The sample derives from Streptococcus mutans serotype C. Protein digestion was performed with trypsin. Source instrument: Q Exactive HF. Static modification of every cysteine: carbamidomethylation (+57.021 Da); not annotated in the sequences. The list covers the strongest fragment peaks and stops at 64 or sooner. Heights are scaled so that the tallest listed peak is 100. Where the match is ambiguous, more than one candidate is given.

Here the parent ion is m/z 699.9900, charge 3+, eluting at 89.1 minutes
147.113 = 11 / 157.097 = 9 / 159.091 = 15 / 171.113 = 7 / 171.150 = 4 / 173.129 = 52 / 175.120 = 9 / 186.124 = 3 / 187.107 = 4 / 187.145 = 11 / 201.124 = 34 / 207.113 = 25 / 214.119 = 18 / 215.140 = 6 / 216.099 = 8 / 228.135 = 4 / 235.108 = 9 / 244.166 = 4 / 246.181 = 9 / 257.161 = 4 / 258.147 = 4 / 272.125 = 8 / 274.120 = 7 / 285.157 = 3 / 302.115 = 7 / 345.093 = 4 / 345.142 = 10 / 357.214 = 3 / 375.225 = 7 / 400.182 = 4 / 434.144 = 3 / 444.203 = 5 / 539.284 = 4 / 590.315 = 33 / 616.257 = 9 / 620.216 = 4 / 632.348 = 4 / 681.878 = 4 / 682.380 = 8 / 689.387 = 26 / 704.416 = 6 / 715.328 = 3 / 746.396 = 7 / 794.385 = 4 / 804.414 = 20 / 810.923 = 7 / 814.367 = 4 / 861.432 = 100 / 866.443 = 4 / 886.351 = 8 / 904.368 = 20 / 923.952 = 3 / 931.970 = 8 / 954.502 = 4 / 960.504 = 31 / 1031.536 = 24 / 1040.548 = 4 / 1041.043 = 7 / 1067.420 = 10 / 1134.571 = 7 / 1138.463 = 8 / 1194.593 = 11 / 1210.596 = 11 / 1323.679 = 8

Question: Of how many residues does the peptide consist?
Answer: It contains 20 residues.

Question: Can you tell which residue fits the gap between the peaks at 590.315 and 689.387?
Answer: The distance between the peaks is 99.072, which fits the residue mass of valine (V), 99.068.

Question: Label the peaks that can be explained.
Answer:
147.113 → y1
157.097 → int(GV)
159.091 → imm W
171.113 → int(VA)
186.124 → a3
187.107 → int(VS)
207.113 → int(AY-CO)
214.119 → b3
216.099 → int(SQ)
228.135 → int(GVA)
235.108 → int(AY)
246.181 → y2
257.161 → a4
272.125 → int(VGD)
285.157 → b4
345.142 → int(SQE)
357.214 → y3-H2O
375.225 → y3
400.182 → b5
590.315 → y5
689.387 → y6
804.414 → y7
861.432 → y8
886.351 → b9-H2O
904.368 → b9
960.504 → y9
1031.536 → y10
1067.420 → b10
1138.463 → b11
1194.593 → y11

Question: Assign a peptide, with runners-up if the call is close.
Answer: GGVADSCWAYAVGDVSQEVK (0.99)

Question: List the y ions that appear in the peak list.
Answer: y1, y2, y3, y5, y6, y7, y8, y9, y10 and y11.

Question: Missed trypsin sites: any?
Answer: No.

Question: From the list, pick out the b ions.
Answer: b3, b4, b5, b9, b10 and b11.